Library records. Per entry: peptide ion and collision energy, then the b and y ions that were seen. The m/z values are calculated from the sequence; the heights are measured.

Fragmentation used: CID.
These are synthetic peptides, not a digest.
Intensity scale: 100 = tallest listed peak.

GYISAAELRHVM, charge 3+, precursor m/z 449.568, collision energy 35
193.596|11 "y(3)^2+"
221.092|7 "b(2)"
249.127|3 "y(2)"
334.176|4 "b(3)"
421.208|2 "b(4)"
428.229|2 "y(7)^2+"
463.747|3 "y(8)^2+"
507.263|44 "y(9)^2+"
563.805|100 "y(10)^2+"

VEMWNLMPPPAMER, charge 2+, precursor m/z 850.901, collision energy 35
435.202|2 "y(3)"
660.281|1 "b(5)"
700.345|3 "y(6)"
773.365|9 "b(6)"
797.397|100 "y(7)"
904.406|36 "b(7)"
928.438|19 "y(8)"
1001.458|1 "b(8)"
1041.522|3 "y(9)"
1155.565|3 "y(10)"
1266.601|2 "b(11)"

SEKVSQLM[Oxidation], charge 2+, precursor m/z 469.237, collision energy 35
166.053|36 "y(1)"
217.082|32 "b(2)"
279.137|68 "y(2)"
345.177|29 "b(3)"
386.714|3 "b(7)^2+"
407.196|20 "y(3)"
444.245|43 "b(4)"
494.228|41 "y(4)"
531.277|22 "b(5)"
593.296|100 "y(5)"
659.336|56 "b(6)"
721.391|94 "y(6)"
772.420|78 "b(7)"

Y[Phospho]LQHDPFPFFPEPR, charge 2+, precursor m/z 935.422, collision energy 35
272.172|7 "y(2)"
357.121|2 "b(2)"
401.214|1 "y(3)"
485.180|4 "b(3)"
498.267|20 "y(4)"
622.238|9 "b(4)"
624.806|1 "y(10)^2+"
645.336|16 "y(5)"
693.336|7 "y(11)^2+"
737.265|69 "b(5)"
757.365|2 "y(12)^2+"
792.404|3 "y(6)"
799.839|2 "b(12)^2+"
813.907|2 "y(13)^2+"
834.318|4 "b(6)"
848.366|2 "b(13)^2+"
889.457|46 "y(7)"
981.387|26 "b(7)"
1036.525|4 "y(8)"
1133.578|100 "y(9)"
1225.508|12 "b(9)"
1248.605|19 "y(10)"
1372.576|24 "b(10)"
1385.664|8 "y(11)"
1469.629|2 "b(11)"
1598.672|15 "b(12)"

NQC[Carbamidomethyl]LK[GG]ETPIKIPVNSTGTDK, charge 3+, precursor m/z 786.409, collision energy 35
243.109|5 "b(2)"
363.187|1 "y(3)"
403.139|8 "b(3)"
420.209|1 "y(4)"
459.730|11 "y(9)^2+"
516.224|9 "b(4)"
521.257|1 "y(5)"
543.256|1 "b(8)^2+"
580.320|6 "y(11)^2+"
599.798|4 "b(9)^2+"
608.289|3 "y(6)"
636.862|2 "y(12)^2+"
663.845|7 "b(10)^2+"
685.388|14 "y(13)^2+"
720.387|29 "b(11)^2+"
722.332|8 "y(7)"
735.912|31 "y(14)^2+"
758.361|9 "b(5)"
768.914|16 "b(12)^2+"
800.433|12 "y(15)^2+"
818.448|2 "b(13)^2+"
821.400|4 "y(8)"
875.469|2 "b(14)^2+"
887.404|7 "b(6)"
918.453|100 "y(9)"
921.502|15 "y(16)^2+"
969.509|3 "b(16)^2+"
978.044|14 "y(17)^2+"
988.452|5 "b(7)"
1031.537|16 "y(10)"
1058.059|32 "y(18)^2+"
1085.504|1 "b(8)"
1106.057|6 "b(19)^2+"
1122.089|2 "y(19)^2+"
1159.632|4 "y(11)"
1198.589|8 "b(9)"
1369.769|1 "y(13)"
1439.767|1 "b(11)"

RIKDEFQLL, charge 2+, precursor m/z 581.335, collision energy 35
245.186|18 "y(2)"
270.192|11 "b(2)"
321.682|3 "b(5)^2+"
373.245|2 "y(3)"
395.216|3 "b(6)^2+"
398.287|12 "b(3)"
459.246|19 "b(7)^2+"
503.284|2 "y(8)^2+"
513.314|42 "b(4)"
515.788|100 "b(8)^2+"
520.313|5 "y(4)"
642.357|12 "b(5)"
649.356|5 "y(5)"
789.425|17 "b(6)"
892.477|1 "y(7)"
917.484|31 "b(7)"
1030.568|3 "b(8)"

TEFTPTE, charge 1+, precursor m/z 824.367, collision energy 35
249.108|4 "y(2)"
346.161|100 "y(3)"
378.166|1 "b(3)"
447.209|16 "y(4)"
479.214|18 "b(4)"
576.266|11 "b(5)"
594.277|14 "y(5)"
677.314|11 "b(6)"

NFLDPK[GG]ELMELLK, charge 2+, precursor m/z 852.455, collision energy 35
260.197|1 "y(2)"
262.119|7 "b(2)"
373.281|3 "y(3)"
373.728|1 "y(6)^2+"
375.203|19 "b(3)"
490.230|13 "b(4)"
502.324|5 "y(4)"
607.844|100 "y(9)^2+"
633.364|6 "y(5)"
665.358|18 "y(10)^2+"
666.319|2 "b(10)^2+"
721.900|34 "y(11)^2+"
722.861|4 "b(11)^2+"
746.448|8 "y(6)"
779.403|2 "b(12)^2+"
795.434|13 "y(12)^2+"
829.420|2 "b(6)"
875.491|6 "y(7)"
958.463|2 "b(7)"
1071.547|4 "b(8)"
1117.629|2 "y(8)"
1202.587|3 "b(9)"
1214.681|69 "y(9)"
1329.708|37 "y(10)"
1331.630|10 "b(10)"
1442.792|8 "y(11)"
1444.714|4 "b(11)"
1557.798|3 "b(12)"

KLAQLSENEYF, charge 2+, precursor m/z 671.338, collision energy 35
242.186|2 "b(2)"
313.223|8 "b(3)"
329.150|31 "y(2)"
441.282|13 "b(4)"
458.192|3 "y(3)"
507.267|14 "b(9)^2+"
554.366|42 "b(5)"
572.235|9 "y(4)"
588.798|100 "b(10)^2+"
641.398|10 "b(6)"
701.278|12 "y(5)"
770.441|17 "b(7)"
788.310|24 "y(6)"
884.484|10 "b(8)"
901.394|11 "y(7)"
1013.526|92 "b(9)"
1029.452|9 "y(8)"
1100.490|6 "y(9)"
1176.589|37 "b(10)"
1213.573|2 "y(10)"

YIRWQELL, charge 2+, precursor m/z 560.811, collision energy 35
245.186|9 "y(2)"
277.155|4 "b(2)"
374.229|3 "y(3)"
433.256|7 "b(3)"
438.722|20 "b(6)^2+"
479.279|1 "y(7)^2+"
495.264|100 "b(7)^2+"
502.287|2 "y(4)"
619.335|2 "b(4)"
688.366|4 "y(5)"
747.394|11 "b(5)"
844.468|13 "y(6)"
876.436|25 "b(6)"
989.520|13 "b(7)"

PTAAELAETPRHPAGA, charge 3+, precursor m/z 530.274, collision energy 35
199.108|10 "b(2)"
218.114|1 "y(3)"
270.145|4 "b(3)"
315.166|28 "y(4)"
341.182|4 "b(4)"
353.193|7 "y(7)^2+"
403.717|23 "y(8)^2+"
452.225|7 "y(5)"
468.238|9 "y(9)^2+"
470.225|9 "b(5)"
503.757|13 "y(10)^2+"
560.299|20 "y(11)^2+"
569.299|7 "b(11)^2+"
583.309|10 "b(6)"
608.326|2 "y(6)"
624.820|18 "y(12)^2+"
637.828|49 "b(12)^2+"
654.346|7 "b(7)"
660.339|30 "y(13)^2+"
686.354|13 "b(13)^2+"
695.857|100 "y(14)^2+"
705.379|37 "y(7)"
721.873|9 "b(14)^2+"
746.381|90 "y(15)^2+"
750.384|5 "b(15)^2+"
783.388|11 "b(8)"
806.427|14 "y(8)"
884.436|2 "b(9)"
935.469|10 "y(9)"
1006.506|7 "y(10)"
1137.590|2 "b(11)"

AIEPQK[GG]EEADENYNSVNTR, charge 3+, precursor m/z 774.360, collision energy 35
276.167|2 "y(2)"
314.171|7 "b(3)"
390.210|9 "y(3)"
391.214|2 "b(6)^2+"
484.233|2 "y(8)^2+"
489.278|6 "y(4)"
539.282|2 "b(5)"
548.755|1 "y(9)^2+"
555.775|1 "b(9)^2+"
576.310|14 "y(5)"
606.268|2 "y(10)^2+"
613.288|2 "b(10)^2+"
641.787|3 "y(11)^2+"
677.810|5 "b(11)^2+"
690.353|23 "y(6)"
706.308|1 "y(12)^2+"
734.831|7 "b(12)^2+"
816.363|9 "b(13)^2+"
853.416|9 "y(7)"
873.384|7 "b(14)^2+"
891.898|2 "y(14)^2+"
910.463|3 "b(7)"
916.900|5 "b(15)^2+"
955.927|1 "y(15)^2+"
966.435|6 "b(16)^2+"
967.459|8 "y(8)"
1004.454|100 "y(16)^2+"
1023.456|4 "b(17)^2+"
1039.505|2 "b(8)"
1068.975|8 "y(17)^2+"
1096.502|2 "y(9)"
1110.543|2 "b(9)"
1211.529|2 "y(10)"
1225.570|1 "b(10)"
1354.612|1 "b(11)"

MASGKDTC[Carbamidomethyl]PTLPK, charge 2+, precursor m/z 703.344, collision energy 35
203.085|1 "b(2)"
244.166|45 "y(2)"
290.117|4 "b(3)"
346.158|2 "b(7)^2+"
347.138|3 "b(4)"
357.250|6 "y(3)"
358.194|1 "y(6)^2+"
426.173|2 "b(8)^2+"
458.297|4 "y(4)"
466.231|8 "y(8)^2+"
474.699|4 "b(9)^2+"
475.233|10 "b(5)"
525.223|4 "b(10)^2+"
530.279|7 "y(9)^2+"
555.350|33 "y(5)"
558.790|15 "y(10)^2+"
581.765|3 "b(11)^2+"
590.260|20 "b(6)"
602.306|76 "y(11)^2+"
630.292|5 "b(12)^2+"
637.824|27 "y(12)^2+"
691.308|11 "b(7)"
715.381|11 "y(6)"
816.428|36 "y(7)"
851.339|22 "b(8)"
931.455|62 "y(8)"
948.391|2 "b(9)"
1049.439|12 "b(10)"
1059.550|8 "y(9)"
1116.572|9 "y(10)"
1162.523|100 "b(11)"
1203.604|12 "y(11)"
1259.576|2 "b(12)"
1274.641|2 "y(12)"

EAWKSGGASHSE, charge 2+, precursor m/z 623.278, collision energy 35
201.087|1 "b(2)"
235.092|6 "y(2)"
330.161|2 "b(6)^2+"
372.151|13 "y(3)"
387.166|18 "b(3)"
430.199|11 "y(9)^2+"
459.183|11 "y(4)"
506.236|43 "b(10)^2+"
515.261|8 "b(4)"
523.239|28 "y(10)^2+"
530.221|7 "y(5)"
549.752|100 "b(11)^2+"
558.757|37 "y(11)^2+"
587.242|15 "y(6)"
602.293|14 "b(5)"
644.263|24 "y(7)"
659.315|4 "b(6)"
716.336|1 "b(7)"
731.295|100 "y(8)"
787.373|2 "b(8)"
859.390|46 "y(9)"
874.405|6 "b(9)"
1011.464|12 "b(10)"
1045.470|6 "y(10)"
1116.507|1 "y(11)"